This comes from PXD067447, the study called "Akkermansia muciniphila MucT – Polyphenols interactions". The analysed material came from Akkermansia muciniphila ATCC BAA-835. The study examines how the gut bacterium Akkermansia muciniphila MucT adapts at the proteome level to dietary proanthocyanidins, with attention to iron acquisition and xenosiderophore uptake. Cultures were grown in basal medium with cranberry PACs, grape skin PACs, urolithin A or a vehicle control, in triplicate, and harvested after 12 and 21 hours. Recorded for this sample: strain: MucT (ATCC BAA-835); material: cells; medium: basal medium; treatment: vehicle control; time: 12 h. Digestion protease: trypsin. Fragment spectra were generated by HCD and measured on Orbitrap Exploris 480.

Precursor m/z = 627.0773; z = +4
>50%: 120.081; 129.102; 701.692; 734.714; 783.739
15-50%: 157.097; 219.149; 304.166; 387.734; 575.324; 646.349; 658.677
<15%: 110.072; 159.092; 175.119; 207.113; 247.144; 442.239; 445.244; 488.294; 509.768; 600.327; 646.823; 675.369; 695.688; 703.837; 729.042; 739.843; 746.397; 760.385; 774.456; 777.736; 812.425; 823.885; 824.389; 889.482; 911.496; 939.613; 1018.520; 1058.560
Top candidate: GVFVEGRLQLDSWEDKASGQKR
Confidence: 99%
Alternative assignments: none
Chemical formula: C109H173N33O35
From protein: Single-stranded DNA-binding protein (Amuc_1863, B2UN66)
Measured neutral mass: 2504.280 Da
Ion assignments: y1 (175.119), y4 (488.294), y5 (575.324), y7 (774.456), y7++ (387.734), y8 (889.482), y8++ (445.244), y9 (1018.520), y9++ (509.768), y12++ (703.837), y13++ (760.385), y17+++ (658.677), y18+++ (701.692), y19+++ (734.714), y20+++ (783.739), b2 (157.097), b3 (304.166), b21+++ (777.736), a2 (129.102), VF-CO internal (219.149), VF internal (247.144), VEGR internal (442.239), imm. F (120.081), imm. W (159.092)